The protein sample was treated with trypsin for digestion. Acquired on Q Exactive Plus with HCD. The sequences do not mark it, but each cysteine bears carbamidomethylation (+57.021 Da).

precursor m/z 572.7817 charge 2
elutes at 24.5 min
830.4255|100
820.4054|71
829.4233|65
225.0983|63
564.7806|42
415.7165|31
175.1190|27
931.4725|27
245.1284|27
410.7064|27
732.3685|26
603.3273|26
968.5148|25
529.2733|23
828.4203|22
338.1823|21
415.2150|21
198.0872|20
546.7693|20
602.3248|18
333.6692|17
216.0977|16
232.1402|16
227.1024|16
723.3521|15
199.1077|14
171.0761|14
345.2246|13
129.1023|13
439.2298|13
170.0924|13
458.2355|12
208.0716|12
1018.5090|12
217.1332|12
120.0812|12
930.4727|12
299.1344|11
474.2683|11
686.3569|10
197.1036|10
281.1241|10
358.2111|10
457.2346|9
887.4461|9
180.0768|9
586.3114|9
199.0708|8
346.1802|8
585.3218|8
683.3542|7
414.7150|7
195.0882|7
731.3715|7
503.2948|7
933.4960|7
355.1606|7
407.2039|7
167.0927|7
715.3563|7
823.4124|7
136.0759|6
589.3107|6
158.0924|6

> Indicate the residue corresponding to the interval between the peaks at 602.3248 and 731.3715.
The difference is 129.0467, which corresponds to glutamate (E), residue mass 129.0426.

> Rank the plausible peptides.
QSTPEQELGR (prob. 99%)

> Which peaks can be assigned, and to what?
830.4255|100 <?>
820.4054|71 <?>
829.4233|65 <?>
225.0983|63 <?>
564.7806|42 <?>
415.7165|31 <?>
175.1190|27 <y1>
931.4725|27 <?>
245.1284|27 <?>
410.7064|27 <?>
732.3685|26 <?>
603.3273|26 <?>
968.5148|25 <?>
529.2733|23 <?>
828.4203|22 <y7>
338.1823|21 <?>
415.2150|21 <?>
198.0872|20 <b2-H2O>
546.7693|20 <?>
602.3248|18 <y5>
333.6692|17 <?>
216.0977|16 <b2>
232.1402|16 <y2>
227.1024|16 <?>
723.3521|15 <?>
199.1077|14 <?>
171.0761|14 <?>
345.2246|13 <y3>
129.1023|13 <?>
439.2298|13 <?>
170.0924|13 <?>
458.2355|12 <?>
208.0716|12 <?>
1018.5090|12 <?>
217.1332|12 <?>
120.0812|12 <?>
930.4727|12 <?>
299.1344|11 <b3-H2O>
474.2683|11 <y4>
686.3569|10 <?>
197.1036|10 <?>
281.1241|10 <?>
358.2111|10 <?>
457.2346|9 <?>
887.4461|9 <?>
180.0768|9 <?>
586.3114|9 <?>
199.0708|8 <b2-NH3>
346.1802|8 <?>
585.3218|8 <?>
683.3542|7 <?>
414.7150|7 <y7++>
195.0882|7 <?>
731.3715|7 <y6>
503.2948|7 <?>
933.4960|7 <?>
355.1606|7 <?>
407.2039|7 <?>
167.0927|7 <?>
715.3563|7 <?>
823.4124|7 <?>
136.0759|6 <?>
589.3107|6 <?>
158.0924|6 <y1-NH3>